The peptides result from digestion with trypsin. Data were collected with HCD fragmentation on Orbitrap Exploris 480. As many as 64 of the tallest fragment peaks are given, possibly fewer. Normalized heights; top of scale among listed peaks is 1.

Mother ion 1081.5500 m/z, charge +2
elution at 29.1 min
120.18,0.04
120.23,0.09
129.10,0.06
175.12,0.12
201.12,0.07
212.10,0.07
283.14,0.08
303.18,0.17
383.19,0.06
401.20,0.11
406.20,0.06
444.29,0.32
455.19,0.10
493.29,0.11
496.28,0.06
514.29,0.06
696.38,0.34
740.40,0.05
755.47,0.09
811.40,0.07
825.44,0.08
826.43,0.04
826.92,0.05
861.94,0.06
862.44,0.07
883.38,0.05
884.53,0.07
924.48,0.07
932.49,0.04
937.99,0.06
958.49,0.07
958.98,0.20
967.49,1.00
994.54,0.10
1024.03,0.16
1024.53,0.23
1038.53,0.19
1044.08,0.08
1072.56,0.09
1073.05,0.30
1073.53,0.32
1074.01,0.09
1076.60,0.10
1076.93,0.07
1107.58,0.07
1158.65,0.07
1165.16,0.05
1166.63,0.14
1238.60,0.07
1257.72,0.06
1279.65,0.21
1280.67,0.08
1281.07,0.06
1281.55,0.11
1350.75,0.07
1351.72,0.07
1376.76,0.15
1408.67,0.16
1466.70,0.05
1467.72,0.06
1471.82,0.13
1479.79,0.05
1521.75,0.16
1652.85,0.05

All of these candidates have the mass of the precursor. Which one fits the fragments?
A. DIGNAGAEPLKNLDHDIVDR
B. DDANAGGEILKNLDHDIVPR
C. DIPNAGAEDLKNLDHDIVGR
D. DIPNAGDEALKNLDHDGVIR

D - DIPNAGDEALKNLDHDGVIR. Series b and y, matched ions: 3 for A, 2 for B, 14 for C and 17 for D.

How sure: firm
Annotation: 175.12: y1+, 444.29: y4+, 696.38: y6+, 811.40: y7+, 924.48: y8+, 1038.53: y9+, 1166.63: y10+, 1350.75: y12+, 1479.79: y13+, 740.40: y13++, 826.43: y15++, 861.94: y16++, 967.49: y18++, 1024.03: y19++, 883.38: b9+, 1238.60: b12+, 1466.70: b14+, 958.49: y18-H2O++, 958.98: y18-NH3++, 201.12: a2+, 212.10: internal PN, 283.14: internal PNA, 455.19: internal PNAGD, 826.92: y15++ isotope, 862.44: y16++ isotope, 1024.53: y19++ isotope